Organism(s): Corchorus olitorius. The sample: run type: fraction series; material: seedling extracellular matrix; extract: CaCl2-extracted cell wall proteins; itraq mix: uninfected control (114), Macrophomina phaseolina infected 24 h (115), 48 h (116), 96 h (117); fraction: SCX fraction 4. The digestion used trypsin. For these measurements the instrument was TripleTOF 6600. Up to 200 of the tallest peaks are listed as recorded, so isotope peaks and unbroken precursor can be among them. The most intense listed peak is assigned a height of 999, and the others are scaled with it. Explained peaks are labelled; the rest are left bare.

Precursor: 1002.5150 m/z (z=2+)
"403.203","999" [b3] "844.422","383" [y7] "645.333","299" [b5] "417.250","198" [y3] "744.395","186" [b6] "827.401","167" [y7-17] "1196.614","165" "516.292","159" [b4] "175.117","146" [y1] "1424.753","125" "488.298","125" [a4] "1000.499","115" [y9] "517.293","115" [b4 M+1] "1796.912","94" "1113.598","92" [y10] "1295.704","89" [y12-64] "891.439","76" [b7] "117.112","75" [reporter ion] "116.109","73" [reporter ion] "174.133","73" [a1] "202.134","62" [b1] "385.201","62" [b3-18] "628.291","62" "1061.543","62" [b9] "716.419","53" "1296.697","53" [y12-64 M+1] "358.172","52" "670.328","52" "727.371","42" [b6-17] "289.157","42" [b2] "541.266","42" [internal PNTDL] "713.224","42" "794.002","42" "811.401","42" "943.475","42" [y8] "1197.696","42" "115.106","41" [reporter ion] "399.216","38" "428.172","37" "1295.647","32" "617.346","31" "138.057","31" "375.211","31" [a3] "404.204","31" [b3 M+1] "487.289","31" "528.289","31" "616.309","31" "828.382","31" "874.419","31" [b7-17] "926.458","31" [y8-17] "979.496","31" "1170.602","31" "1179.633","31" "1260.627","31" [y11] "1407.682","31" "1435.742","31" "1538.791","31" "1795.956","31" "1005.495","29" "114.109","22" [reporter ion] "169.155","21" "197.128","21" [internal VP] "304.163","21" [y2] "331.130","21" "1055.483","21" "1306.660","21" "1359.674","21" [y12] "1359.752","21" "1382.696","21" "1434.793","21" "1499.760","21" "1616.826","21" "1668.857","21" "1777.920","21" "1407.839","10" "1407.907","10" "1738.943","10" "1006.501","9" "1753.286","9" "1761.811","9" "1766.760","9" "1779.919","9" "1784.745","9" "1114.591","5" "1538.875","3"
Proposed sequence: (+144.10)-GSNIEVM(+15.99)LGVPNTDLER
ID confidence: high, 99%
Alternative assignments: none
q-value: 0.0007 | Protein's organism: Corchorus olitorius | Order taken from the database: P11-D14